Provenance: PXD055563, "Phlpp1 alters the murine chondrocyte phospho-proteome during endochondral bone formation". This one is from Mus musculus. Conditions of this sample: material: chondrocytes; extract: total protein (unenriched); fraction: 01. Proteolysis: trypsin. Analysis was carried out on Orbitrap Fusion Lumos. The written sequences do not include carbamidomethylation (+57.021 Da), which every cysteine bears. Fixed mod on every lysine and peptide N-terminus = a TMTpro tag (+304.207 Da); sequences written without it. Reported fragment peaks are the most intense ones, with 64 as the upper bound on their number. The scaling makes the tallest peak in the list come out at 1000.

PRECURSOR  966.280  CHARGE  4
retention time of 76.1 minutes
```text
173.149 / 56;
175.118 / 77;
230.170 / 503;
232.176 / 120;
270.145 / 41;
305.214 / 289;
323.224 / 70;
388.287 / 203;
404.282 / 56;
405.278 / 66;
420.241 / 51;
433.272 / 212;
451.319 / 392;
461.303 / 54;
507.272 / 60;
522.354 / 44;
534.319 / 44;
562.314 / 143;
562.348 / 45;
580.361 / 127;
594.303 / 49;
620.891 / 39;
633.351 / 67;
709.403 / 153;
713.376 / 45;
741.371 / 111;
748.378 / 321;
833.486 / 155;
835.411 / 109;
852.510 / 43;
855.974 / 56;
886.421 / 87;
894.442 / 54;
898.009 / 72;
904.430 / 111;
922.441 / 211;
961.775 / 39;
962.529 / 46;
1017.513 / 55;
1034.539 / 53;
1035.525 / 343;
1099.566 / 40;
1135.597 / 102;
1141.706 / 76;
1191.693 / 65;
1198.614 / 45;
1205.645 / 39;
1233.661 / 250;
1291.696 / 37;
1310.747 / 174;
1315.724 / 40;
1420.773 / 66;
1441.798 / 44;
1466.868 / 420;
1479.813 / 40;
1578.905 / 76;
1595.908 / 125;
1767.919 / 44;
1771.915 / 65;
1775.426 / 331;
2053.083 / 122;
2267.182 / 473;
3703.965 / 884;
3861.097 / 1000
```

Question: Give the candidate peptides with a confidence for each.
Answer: {"QEADSSLVVKEEEVDEPEVKEEK": "confident, 99%"}

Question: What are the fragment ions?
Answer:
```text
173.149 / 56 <?>;
175.118 / 77 <?>;
230.170 / 503 <?>;
232.176 / 120 <?>;
270.145 / 41 <?>;
305.214 / 289 <cleaved tag>;
323.224 / 70 <?>;
388.287 / 203 <?>;
404.282 / 56 <?>;
405.278 / 66 <a1>;
420.241 / 51 <?>;
433.272 / 212 <b1>;
451.319 / 392 <y1>;
461.303 / 54 <?>;
507.272 / 60 <?>;
522.354 / 44 <?>;
534.319 / 44 <a2>;
562.314 / 143 <b2>;
562.348 / 45 <y2-18>;
580.361 / 127 <y2>;
594.303 / 49 <?>;
620.891 / 39 <y5^2>;
633.351 / 67 <b3>;
709.403 / 153 <y3>;
713.376 / 45 <?>;
741.371 / 111 <?>;
748.378 / 321 <b4>;
833.486 / 155 <b10^2>;
835.411 / 109 <b5>;
852.510 / 43 <?>;
855.974 / 56 <y9^2>;
886.421 / 87 <?>;
894.442 / 54 <a6>;
898.009 / 72 <b11^2>;
904.430 / 111 <b6-18>;
922.441 / 211 <b6>;
961.775 / 39 <p-18^4>;
962.529 / 46 <b12^2>;
1017.513 / 55 <b7-18>;
1034.539 / 53 <y12^2>;
1035.525 / 343 <b7>;
1099.566 / 40 <?>;
1135.597 / 102 <?>;
1141.706 / 76 <y4>;
1191.693 / 65 <?>;
1198.614 / 45 <b16^2>;
1205.645 / 39 <?>;
1233.661 / 250 <b9>;
1291.696 / 37 <?>;
1310.747 / 174 <?>;
1315.724 / 40 <?>;
1420.773 / 66 <?>;
1441.798 / 44 <?>;
1466.868 / 420 <y7>;
1479.813 / 40 <?>;
1578.905 / 76 <?>;
1595.908 / 125 <y8>;
1767.919 / 44 <?>;
1771.915 / 65 <?>;
1775.426 / 331 <?>;
2053.083 / 122 <b13>;
2267.182 / 473 <b15>;
3703.965 / 884 <?>;
3861.097 / 1000 <?>
```

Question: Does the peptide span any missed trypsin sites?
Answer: The peptide has 2, after K10 and K20.

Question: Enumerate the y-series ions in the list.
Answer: y1, y2, y3, y4, y5, y7, y8, y9 and y12.